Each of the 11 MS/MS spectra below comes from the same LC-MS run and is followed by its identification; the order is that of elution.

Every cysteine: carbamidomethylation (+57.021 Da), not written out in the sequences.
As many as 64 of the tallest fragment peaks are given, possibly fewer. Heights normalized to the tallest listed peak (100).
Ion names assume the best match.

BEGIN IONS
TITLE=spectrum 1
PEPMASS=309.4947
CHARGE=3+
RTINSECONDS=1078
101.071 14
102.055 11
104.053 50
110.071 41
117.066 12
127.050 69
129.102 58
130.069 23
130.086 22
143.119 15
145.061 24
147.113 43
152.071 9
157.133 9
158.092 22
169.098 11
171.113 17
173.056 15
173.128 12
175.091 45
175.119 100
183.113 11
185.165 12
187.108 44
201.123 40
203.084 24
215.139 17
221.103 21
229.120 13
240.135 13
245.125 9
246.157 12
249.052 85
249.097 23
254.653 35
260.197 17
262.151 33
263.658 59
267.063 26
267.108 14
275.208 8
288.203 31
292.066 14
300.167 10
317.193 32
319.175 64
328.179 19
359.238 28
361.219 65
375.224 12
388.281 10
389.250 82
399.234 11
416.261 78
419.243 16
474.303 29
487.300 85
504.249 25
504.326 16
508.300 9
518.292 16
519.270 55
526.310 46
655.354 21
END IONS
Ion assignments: 175.12 y1, 288.20 y2, 389.25 y3, 526.31 y4, 263.66 y4++, 655.35 y5, 328.18 y5++, 173.06 b2, 158.09 y1-NH3, 508.30 y4-H2O, 254.65 y4-H2O++, 319.18 y5-H2O++, 145.06 a2, 102.06 immonium E, 110.07 immonium H
Match: GDVEHTIR
Confidence in the match: 99%
Mods: none; Molecular formula: C38H63N13O14; Bonds covered: 6 of 7; Observed mass: 925.462 Da

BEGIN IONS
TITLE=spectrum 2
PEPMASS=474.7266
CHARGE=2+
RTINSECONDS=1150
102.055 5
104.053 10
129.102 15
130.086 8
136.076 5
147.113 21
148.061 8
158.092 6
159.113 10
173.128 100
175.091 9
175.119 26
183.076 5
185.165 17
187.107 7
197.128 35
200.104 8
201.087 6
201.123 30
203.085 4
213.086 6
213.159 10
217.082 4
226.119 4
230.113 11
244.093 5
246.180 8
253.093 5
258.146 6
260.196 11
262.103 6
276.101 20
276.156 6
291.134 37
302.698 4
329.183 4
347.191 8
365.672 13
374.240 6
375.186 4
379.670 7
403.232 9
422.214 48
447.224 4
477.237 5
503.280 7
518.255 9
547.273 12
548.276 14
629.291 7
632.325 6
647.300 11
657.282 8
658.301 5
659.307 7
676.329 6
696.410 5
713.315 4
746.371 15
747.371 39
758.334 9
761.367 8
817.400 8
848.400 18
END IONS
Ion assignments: 147.11 y1, 276.16 y2, 503.28 y4, 746.37 y6, 817.40 y7, 203.09 b2, 129.10 y1-H2O, 130.09 y1-NH3, 258.15 y2-H2O, 175.09 a2, 102.06 immonium E, 104.05 immonium M
Match: MADQNLEK
Confidence in the match: 90%
Mods: none; Molecular formula: C38H65N11O15S; Bonds covered: 5 of 7; Observed mass: 947.439 Da

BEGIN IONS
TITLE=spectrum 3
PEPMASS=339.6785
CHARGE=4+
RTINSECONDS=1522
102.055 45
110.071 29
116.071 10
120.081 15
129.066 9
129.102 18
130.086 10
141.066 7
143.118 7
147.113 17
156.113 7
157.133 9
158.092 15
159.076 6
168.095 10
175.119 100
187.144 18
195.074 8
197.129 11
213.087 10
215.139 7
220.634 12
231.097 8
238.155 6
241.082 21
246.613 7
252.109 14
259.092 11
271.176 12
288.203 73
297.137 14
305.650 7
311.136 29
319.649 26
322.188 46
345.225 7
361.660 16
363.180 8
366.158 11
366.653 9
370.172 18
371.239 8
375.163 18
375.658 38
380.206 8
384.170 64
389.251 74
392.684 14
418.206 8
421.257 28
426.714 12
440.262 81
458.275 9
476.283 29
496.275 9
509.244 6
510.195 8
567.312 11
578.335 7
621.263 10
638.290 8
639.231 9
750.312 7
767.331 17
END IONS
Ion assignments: 175.12 y1, 288.20 y2, 389.25 y3, 476.28 y4, 380.21 b3, 509.24 b4, 638.29 b5, 319.65 b5++, 767.33 b6, 384.17 b6++, 158.09 y1-NH3, 271.18 y2-NH3, 371.24 y3-H2O, 458.28 y4-H2O, 363.18 b3-NH3, 246.61 b4-NH3++, 621.26 b5-NH3, 311.14 b5-NH3++, 750.31 b6-NH3, 375.16 b6-H2O++, 375.66 b6-NH3++, 187.14 internal-TL-CO, 197.13 internal-TL-H2O, 215.14 internal-TL, 231.10 internal-EE-CO, 241.08 internal-EE-H2O, 252.11 internal-NH, 259.09 internal-EE, 510.20 internal-NHEE, 102.06 immonium E, 110.07 immonium H
Match: KNHEEEISTLR
Confidence in the match: 99%
Mods: none; Molecular formula: C56H94N18O21; Bonds covered: 8 of 10; Observed mass: 1354.685 Da

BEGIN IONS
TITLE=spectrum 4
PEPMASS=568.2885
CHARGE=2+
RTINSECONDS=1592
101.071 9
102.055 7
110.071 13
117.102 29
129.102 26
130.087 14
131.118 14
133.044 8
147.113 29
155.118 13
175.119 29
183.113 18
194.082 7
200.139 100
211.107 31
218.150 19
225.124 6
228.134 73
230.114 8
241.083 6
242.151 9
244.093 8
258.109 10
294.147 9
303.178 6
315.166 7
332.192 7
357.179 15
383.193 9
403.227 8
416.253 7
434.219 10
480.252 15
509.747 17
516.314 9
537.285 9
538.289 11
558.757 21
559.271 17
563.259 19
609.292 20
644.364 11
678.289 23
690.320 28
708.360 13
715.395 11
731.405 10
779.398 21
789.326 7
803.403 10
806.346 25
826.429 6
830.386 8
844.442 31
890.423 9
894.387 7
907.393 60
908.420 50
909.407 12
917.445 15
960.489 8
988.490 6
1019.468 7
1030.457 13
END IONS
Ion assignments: 147.11 y1, 480.25 y4, 609.29 y5, 708.36 y6, 779.40 y7, 228.13 b2, 357.18 b3, 129.10 y1-H2O, 130.09 y1-NH3, 416.25 y4-CH4SO, 644.36 y6-CH4SO, 715.40 y7-CH4SO, 844.44 y8-CH4SO, 890.42 y8-H2O, 1019.47 y9-NH3, 509.75 y9-H2O++, 211.11 b2-NH3, 200.14 a2, 101.07 immonium Q, 102.06 immonium E
Match: VQEAVESM[Oxidation]VK
Confidence in the match: 99%
Mods: oxidation on M8; Molecular formula: C47H82N12O18S; Bonds covered: 6 of 9; Observed mass: 1134.562 Da

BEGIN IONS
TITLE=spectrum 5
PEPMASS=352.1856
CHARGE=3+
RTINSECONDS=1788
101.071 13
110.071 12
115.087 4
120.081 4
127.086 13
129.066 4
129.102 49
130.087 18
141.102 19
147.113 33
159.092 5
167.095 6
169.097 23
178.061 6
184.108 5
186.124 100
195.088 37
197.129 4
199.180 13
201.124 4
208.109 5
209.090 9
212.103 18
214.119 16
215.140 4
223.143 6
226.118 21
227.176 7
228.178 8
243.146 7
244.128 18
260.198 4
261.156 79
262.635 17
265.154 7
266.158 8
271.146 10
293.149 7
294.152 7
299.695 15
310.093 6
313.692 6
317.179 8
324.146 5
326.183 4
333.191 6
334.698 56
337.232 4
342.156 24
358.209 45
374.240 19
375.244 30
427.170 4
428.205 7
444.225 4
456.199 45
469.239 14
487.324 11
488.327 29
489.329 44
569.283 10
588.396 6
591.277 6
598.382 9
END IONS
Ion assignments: 147.11 y1, 261.16 y2, 358.21 y3, 195.09 b2, 342.16 b3, 456.20 b4, 569.28 b5, 129.10 y1-H2O, 130.09 y1-NH3, 243.15 y2-H2O, 244.13 y2-NH3, 469.24 y4-NH3, 324.15 b3-H2O, 167.10 a2, 428.21 a4, 101.07 immonium Q, 110.07 immonium H, 120.08 immonium F
Match: GHFNIQPNK
Confidence in the match: 99%
Mods: none; Molecular formula: C47H71N15O13; Bonds covered: 7 of 8; Observed mass: 1053.535 Da

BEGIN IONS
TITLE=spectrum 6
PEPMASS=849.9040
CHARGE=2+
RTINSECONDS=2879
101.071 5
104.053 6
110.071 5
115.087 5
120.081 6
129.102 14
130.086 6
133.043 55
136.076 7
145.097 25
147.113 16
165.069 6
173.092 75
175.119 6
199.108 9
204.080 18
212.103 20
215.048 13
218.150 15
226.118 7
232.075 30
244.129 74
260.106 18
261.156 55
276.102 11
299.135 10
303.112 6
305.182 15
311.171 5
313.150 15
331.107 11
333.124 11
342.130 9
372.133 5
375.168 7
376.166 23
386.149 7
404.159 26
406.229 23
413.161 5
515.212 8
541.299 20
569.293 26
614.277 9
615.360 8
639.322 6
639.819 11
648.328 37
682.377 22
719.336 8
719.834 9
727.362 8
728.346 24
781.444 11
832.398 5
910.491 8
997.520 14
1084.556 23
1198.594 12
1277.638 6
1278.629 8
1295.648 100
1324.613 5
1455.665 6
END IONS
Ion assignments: 147.11 y1, 218.15 y2, 305.18 y3, 406.23 y4, 569.29 y5, 682.38 y6, 781.44 y7, 910.49 y8, 997.52 y9, 1084.56 y10, 1198.59 y11, 1295.65 y12, 648.33 y12++, 728.35 y13++, 173.09 b2, 244.13 b3, 404.16 b4, 129.10 y1-H2O, 130.09 y1-NH3, 1277.64 y12-H2O, 1278.63 y12-NH3, 639.32 y12-H2O++, 639.82 y12-NH3++, 719.34 y13-H2O++, 719.83 y13-NH3++, 226.12 b3-H2O, 386.15 b4-H2O, 145.10 a2, 376.17 a4, 204.08 internal-AC-CO, 212.10 internal-PN, 232.08 internal-AC, 299.14 internal-PNS, 303.11 internal-AAC, 372.13 internal-CPN, 515.21 internal-PNSSE, 614.28 internal-PNSSEV, 133.04 immonium C(cam), 136.08 immonium Y
Match: TAACPNSSEVLYTSAK
Confidence in the match: 99%
Mods: only the fixed ones; Molecular formula: C71H115N19O27S; Bonds covered: 14 of 15; Observed mass: 1697.793 Da

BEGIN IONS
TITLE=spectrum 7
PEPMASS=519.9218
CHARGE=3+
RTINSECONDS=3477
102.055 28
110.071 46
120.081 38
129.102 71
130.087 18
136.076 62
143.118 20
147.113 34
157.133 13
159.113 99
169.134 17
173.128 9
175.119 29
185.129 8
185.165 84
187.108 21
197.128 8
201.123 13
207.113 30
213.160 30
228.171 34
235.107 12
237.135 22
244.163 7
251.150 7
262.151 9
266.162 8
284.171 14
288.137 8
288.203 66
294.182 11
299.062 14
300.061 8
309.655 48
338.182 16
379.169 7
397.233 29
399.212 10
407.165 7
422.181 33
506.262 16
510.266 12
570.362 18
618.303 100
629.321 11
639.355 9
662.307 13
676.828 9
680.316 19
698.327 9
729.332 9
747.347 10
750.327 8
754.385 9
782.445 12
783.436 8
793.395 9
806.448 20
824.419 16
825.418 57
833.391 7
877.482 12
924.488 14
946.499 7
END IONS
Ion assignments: 175.12 y1, 262.15 y2, 422.18 y3, 618.30 y5, 309.66 y5++, 747.35 y6, 237.14 b2, 338.18 b3, 698.33 b6, 729.33 y6-H2O, 680.32 b6-H2O, 793.40 b7-H2O, 102.06 immonium E, 110.07 immonium H
Match: VHTWSSLEPVCSR
Confidence in the match: 99%
Mods: only the fixed ones; Molecular formula: C67H104N20O21S; Bonds covered: 8 of 12; Observed mass: 1556.744 Da

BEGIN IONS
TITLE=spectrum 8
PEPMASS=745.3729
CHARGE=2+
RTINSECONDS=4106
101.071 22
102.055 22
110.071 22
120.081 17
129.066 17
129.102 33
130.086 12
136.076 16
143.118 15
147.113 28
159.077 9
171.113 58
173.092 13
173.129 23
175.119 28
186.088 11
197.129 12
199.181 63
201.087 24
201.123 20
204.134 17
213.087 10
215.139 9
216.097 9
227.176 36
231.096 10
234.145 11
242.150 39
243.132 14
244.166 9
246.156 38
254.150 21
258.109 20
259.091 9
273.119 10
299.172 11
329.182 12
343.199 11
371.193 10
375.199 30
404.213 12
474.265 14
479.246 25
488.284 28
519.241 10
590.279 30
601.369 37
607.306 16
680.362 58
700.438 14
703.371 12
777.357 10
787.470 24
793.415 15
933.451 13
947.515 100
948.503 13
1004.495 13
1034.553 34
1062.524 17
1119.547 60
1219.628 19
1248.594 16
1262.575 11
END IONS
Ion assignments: 175.12 y1, 246.16 y2, 375.20 y3, 488.28 y4, 601.37 y5, 700.44 y6, 787.47 y7, 1062.52 y9, 1119.55 y10, 1248.59 y11, 171.11 b2, 242.15 b3, 371.19 b4, 143.12 a2, 343.20 a4, 258.11 internal-GAE, 102.06 immonium E
Match: LGAEGDCSVLLEAR
Confidence in the match: 99%
Mods: only the fixed ones; Molecular formula: C61H104N18O23S; Bonds covered: 11 of 13; Observed mass: 1488.731 Da

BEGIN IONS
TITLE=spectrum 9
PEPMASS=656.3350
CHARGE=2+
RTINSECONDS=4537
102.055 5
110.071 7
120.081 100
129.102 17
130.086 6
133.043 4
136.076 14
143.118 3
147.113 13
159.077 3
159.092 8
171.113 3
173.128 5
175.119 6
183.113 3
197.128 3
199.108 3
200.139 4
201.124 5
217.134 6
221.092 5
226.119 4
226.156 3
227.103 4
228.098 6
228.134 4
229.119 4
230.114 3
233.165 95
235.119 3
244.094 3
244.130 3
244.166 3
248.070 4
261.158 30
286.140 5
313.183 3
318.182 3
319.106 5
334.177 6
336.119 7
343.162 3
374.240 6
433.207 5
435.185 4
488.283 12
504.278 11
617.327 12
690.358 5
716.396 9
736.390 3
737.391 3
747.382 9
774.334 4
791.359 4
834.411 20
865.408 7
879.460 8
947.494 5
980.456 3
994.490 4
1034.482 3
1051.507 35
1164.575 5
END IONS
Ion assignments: 147.11 y1, 374.24 y3, 488.28 y4, 617.33 y5, 716.40 y6, 879.46 y7, 994.49 y8, 1164.58 y10, 261.16 b2, 318.18 b3, 433.21 b4, 1051.51 b9, 129.10 y1-H2O, 130.09 y1-NH3, 244.13 y2-NH3, 1034.48 b9-NH3, 233.17 a2, 143.12 internal-LG-CO, 171.11 internal-LG, 200.14 internal-NL-CO, 201.12 internal-VE-CO, 228.13 internal-NL, 229.12 internal-VE, 244.09 internal-EN, 286.14 internal-LGD, 336.12 internal-GDY, 343.16 internal-VEN, 435.19 internal-GDYV, 102.06 immonium E, 120.08 immonium F, 136.08 immonium Y
Match: FLGDYVENLNK
Confidence in the match: 99%
Mods: none; Molecular formula: C60H90N14O19; Bonds covered: 10 of 10; Observed mass: 1310.655 Da

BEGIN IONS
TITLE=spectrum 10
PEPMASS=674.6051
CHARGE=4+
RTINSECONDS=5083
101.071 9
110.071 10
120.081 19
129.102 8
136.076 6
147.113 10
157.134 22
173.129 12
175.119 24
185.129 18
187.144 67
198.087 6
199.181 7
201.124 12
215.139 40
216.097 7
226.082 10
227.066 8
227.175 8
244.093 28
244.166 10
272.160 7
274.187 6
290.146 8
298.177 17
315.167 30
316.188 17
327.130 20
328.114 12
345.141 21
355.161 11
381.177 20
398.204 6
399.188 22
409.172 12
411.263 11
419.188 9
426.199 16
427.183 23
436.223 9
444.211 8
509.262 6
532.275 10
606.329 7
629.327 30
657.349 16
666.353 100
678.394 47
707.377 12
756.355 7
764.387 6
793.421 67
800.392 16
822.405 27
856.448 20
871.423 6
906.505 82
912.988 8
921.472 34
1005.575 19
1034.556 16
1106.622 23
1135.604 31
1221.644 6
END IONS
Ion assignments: 175.12 y1, 290.15 y2, 419.19 y3, 532.28 y4, 629.33 y5, 315.17 y5++, 800.39 y7, 871.42 y8, 436.22 y8++, 606.33 y11++, 185.13 b2, 272.16 b3, 856.45 b17++, 912.99 b18++, 157.13 a2, 244.17 a3, 110.07 immonium H
Match: LASALAHNPNSGLHTINLAGNPLEDR
Confidence in the match: 90%
Mods: none; Molecular formula: C115H187N37O38; Bonds covered: 11 of 25; Observed mass: 2694.391 Da
Likely co-fragmented peptide: QDTVIDGSFIVR, charge 2, m/z 675.36; its peaks: 244.09 b2, 274.19 y2, 345.14 b3, 444.21 b4, 678.39 y6, 793.42 y7, 906.51 y8, 1005.58 y9, 1106.62 y10, 1221.64 y11

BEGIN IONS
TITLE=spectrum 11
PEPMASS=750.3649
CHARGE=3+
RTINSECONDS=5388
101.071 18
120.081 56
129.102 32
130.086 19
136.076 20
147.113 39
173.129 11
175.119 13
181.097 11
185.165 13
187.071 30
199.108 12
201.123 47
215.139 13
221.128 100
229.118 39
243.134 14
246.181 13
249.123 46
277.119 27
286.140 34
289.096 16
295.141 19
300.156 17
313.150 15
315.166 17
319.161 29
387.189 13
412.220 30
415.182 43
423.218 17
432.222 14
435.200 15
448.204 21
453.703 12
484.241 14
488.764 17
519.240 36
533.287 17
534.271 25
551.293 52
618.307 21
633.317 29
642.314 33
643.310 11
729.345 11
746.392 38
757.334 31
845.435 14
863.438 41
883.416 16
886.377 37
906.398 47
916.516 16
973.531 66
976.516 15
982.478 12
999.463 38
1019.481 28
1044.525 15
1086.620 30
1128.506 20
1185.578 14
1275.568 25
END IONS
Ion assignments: 147.11 y1, 319.16 y3, 448.20 y4, 519.24 y5, 618.31 y6, 906.40 y8, 453.70 y8++, 1019.48 y9, 249.12 b2, 129.10 y1-H2O, 130.09 y1-NH3, 729.35 y7-NH3, 643.31 b6-NH3, 221.13 a2, 286.14 internal-PST, 300.16 internal-VAE, 315.17 internal-TVN, 387.19 internal-TGEV, 412.22 internal-PTVN, 101.07 immonium Q, 120.08 immonium F
Match: TFPTVNPSTGEVICQVAEGDK
Confidence in the match: 90%
Mods: only the fixed ones; Molecular formula: C96H153N25O35S; Bonds covered: 8 of 20; Observed mass: 2248.073 Da

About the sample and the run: The study covers Homo sapiens and Mus musculus. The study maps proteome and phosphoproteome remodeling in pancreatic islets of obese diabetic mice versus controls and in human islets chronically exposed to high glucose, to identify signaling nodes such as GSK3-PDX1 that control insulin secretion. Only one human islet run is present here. Recorded for this sample: material: pancreatic islets. The proteins underwent trypsin digestion. Tandem mass spectra were obtained on Q Exactive by means of HCD fragmentation.